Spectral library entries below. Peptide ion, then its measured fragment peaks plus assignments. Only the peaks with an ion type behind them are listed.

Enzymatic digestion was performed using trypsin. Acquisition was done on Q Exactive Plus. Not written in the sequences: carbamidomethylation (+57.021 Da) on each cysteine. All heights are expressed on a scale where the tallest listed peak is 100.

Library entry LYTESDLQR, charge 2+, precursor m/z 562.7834
84.045 [1%] = E-H2O immonium
86.097 [37%] = L/I immonium
136.076 [51%] = Y immonium
175.119 [7%] = y1
203.102 [4%] = int. TE-CO
213.087 [2%] = int. TE-H2O
231.098 [4%] = int. TE
237.123 [3%] = int. YT-CO
249.160 [52%] = a2
265.117 [2%] = int. YT
277.154 [15%] = b2
286.153 [2%] = y2-NH3
303.178 [3%] = y2
360.193 [1%] = b3-H2O
378.203 [2%] = b3
416.260 [11%] = y3
531.288 [5%] = y4
618.320 [30%] = y5
747.362 [23%] = y6
804.379 [2%] = b7-H2O
830.399 [12%] = y7-H2O
848.410 [100%] = y7
993.461 [20%] = y8-H2O
1011.470 [16%] = y8
Assignment confidence: 0.99

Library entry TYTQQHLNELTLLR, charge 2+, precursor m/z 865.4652
136.076 [17%] = Y immonium
175.119 [23%] = y1
230.114 [15%] = int. TQ
237.123 [26%] = a2
265.119 [36%] = b2
348.155 [8%] = b3-H2O
366.164 [9%] = b3
401.284 [9%] = y3
476.217 [13%] = b4-H2O
502.335 [18%] = y4
609.849 [10%] = y10-H2O²⁺
610.345 [15%] = y10-NH3²⁺
615.419 [12%] = y5
724.898 [15%] = y12-NH3²⁺
733.414 [53%] = y12²⁺
744.458 [10%] = y6
759.337 [17%] = b6
858.500 [50%] = y7
872.429 [9%] = b7
971.586 [64%] = y8
1108.649 [100%] = y9
1236.700 [43%] = y10
1465.803 [16%] = y12
Assignment confidence: 0.99

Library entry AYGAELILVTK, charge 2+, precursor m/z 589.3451
84.081 [4%] = K-NH3 immonium
86.097 [19%] = L/I immonium
101.072 [3%] = int. GA-CO
102.056 [2%] = E immonium
129.066 [3%] = int. GA
129.102 [5%] = y1-H2O
136.076 [87%] = Y immonium
147.112 [6%] = y1
201.086 [2%] = int. AE
207.113 [100%] = a2
215.139 [2%] = int. EL-CO
221.092 [5%] = int. YG
227.176 [2%] = int. LI
235.107 [23%] = b2
243.133 [2%] = int. EL
248.160 [13%] = y2
258.108 [4%] = int. GAE
292.129 [23%] = b3
335.170 [2%] = a4
340.259 [3%] = int. LIL
347.228 [11%] = y3
363.164 [2%] = b4
371.192 [8%] = int. GAEL
421.171 [2%] = int. YGAE
460.311 [15%] = y4
469.304 [2%] = int. ELIL
573.398 [15%] = y5
686.480 [18%] = y6
815.519 [23%] = y7
886.556 [13%] = y8
943.580 [81%] = y9
Assignment confidence: 0.99

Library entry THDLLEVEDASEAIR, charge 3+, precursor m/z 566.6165
175.119 [23%] = y1
239.113 [14%] = b2
344.145 [9%] = int. VED
354.140 [10%] = b3
359.240 [22%] = y3
467.223 [25%] = b4
488.283 [27%] = y4
575.314 [76%] = y5
580.309 [29%] = b5
646.349 [41%] = y6
709.348 [100%] = b6
761.379 [81%] = y7
808.417 [38%] = b7
872.400 [14%] = y8-H2O
890.422 [45%] = y8
1052.481 [10%] = b9
Assignment confidence: 0.99